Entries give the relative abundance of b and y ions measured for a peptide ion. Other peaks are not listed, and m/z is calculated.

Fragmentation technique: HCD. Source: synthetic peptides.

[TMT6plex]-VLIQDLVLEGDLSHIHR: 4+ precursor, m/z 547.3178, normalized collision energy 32
- 175.119 -> 15 = y1
- 281.664 -> 2 = y4^2
- 312.178 -> 18 = y2
- 325.180 -> 4 = y5^2
- 329.239 -> 8 = b1
- 381.722 -> 8 = y6^2
- 392.876 -> 2 = y10^3
- 425.262 -> 12 = y3
- 439.236 -> 4 = y7^2
- 442.323 -> 52 = b2
- 467.746 -> 36 = y8^2
- 532.268 -> 46 = y9^2
- 555.407 -> 61 = b3
- 562.321 -> 12 = y4
- 588.810 -> 99 = y10^2
- 638.344 -> 44 = y11^2
- 649.353 -> 20 = y5
- 683.465 -> 9 = b4
- 694.886 -> 7 = y12^2
- 752.399 -> 15 = y13^2
- 762.437 -> 12 = y6
- 798.492 -> 100 = b5
- 816.429 -> 1 = y14^2
- 877.464 -> 4 = y7
- 911.576 -> 30 = b6
- 934.485 -> 26 = y8
- 1010.645 -> 7 = b7
- 1063.528 -> 19 = y9
- 1176.612 -> 7 = y10

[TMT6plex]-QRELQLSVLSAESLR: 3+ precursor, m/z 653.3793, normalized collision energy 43
- 175.119 -> 100 = y1
- 257.669 -> 18 = b2^2
- 288.203 -> 13 = y2
- 322.190 -> 26 = b3^2
- 375.235 -> 50 = y3
- 378.732 -> 12 = b4^2
- 442.761 -> 71 = b5^2
- 499.303 -> 31 = b6^2
- 504.278 -> 9 = y4
- 514.330 -> 4 = b2
- 542.819 -> 82 = b7^2
- 575.315 -> 21 = y5
- 592.353 -> 42 = b8^2
- 643.372 -> 6 = b3
- 648.896 -> 25 = b9^2
- 662.347 -> 59 = y6
- 692.411 -> 17 = b10^2
- 727.930 -> 3 = b11^2
- 756.457 -> 11 = b4
- 775.431 -> 45 = y7
- 792.451 -> 5 = b12^2
- 874.499 -> 15 = y8
- 884.515 -> 13 = b5
- 892.509 -> 5 = b14^2
- 961.531 -> 26 = y9
- 997.599 -> 4 = b6
- 1074.615 -> 10 = y10
- 1084.631 -> 11 = b7
- 1183.700 -> 4 = b8
- 1202.674 -> 5 = y11
- 1444.801 -> 2 = y13

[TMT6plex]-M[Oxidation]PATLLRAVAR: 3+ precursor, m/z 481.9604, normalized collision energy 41
- 175.119 -> 81 = y1
- 246.156 -> 9 = y2
- 286.685 -> 5 = y5^2
- 343.227 -> 5 = y6^2
- 345.224 -> 12 = y3
- 377.206 -> 23 = b1
- 399.769 -> 16 = y7^2
- 416.262 -> 51 = y4
- 450.293 -> 6 = y8^2
- 485.811 -> 8 = y9^2
- 514.810 -> 2 = b7^2
- 534.338 -> 100 = y10^2
- 545.295 -> 3 = b3
- 572.363 -> 3 = y5
- 599.863 -> 1 = b9^2
- 635.381 -> 3 = b10^2
- 646.343 -> 6 = b4
- 685.447 -> 2 = y6
- 759.427 -> 2 = b5
- 798.531 -> 1 = y7
- 899.578 -> 2 = y8
- 970.616 -> 1 = y9
- 1067.668 -> 4 = y10

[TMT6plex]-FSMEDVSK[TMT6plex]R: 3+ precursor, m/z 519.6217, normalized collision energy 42
- 175.119 -> 56 = y1
- 266.692 -> 2 = y2^2
- 310.208 -> 4 = y3^2
- 359.742 -> 100 = y4^2
- 377.239 -> 12 = b1
- 417.256 -> 9 = y5^2
- 464.271 -> 19 = b2
- 481.777 -> 1 = y6^2
- 547.297 -> 2 = y7^2
- 590.813 -> 10 = y8^2
- 595.311 -> 14 = b3
- 619.409 -> 2 = y3
- 718.477 -> 2 = y4
- 724.354 -> 10 = b4
- 833.504 -> 2 = y5
- 839.381 -> 33 = b5
- 938.449 -> 2 = b6
- 962.547 -> 2 = y6
- 1025.481 -> 2 = b7
- 1093.587 -> 1 = y7
- 1180.619 -> 2 = y8

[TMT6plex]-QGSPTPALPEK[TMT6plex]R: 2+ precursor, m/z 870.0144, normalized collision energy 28
- 175.119 -> 29 = y1
- 358.229 -> 59 = b1
- 415.250 -> 29 = b2
- 502.282 -> 100 = b3
- 520.327 -> 6 = y7^2
- 532.377 -> 76 = y2
- 619.377 -> 18 = y9^2
- 662.893 -> 6 = y10^2
- 691.404 -> 12 = y11^2
- 700.383 -> 53 = b5
- 758.472 -> 59 = y4
- 782.959 -> 18 = b11^2
- 868.473 -> 24 = b7
- 871.556 -> 12 = y5
- 981.557 -> 47 = b8
- 1039.646 -> 41 = y7
- 1140.694 -> 6 = y8
- 1207.652 -> 35 = b10
- 1237.747 -> 59 = y9
- 1381.800 -> 24 = y11
- 1564.910 -> 6 = b11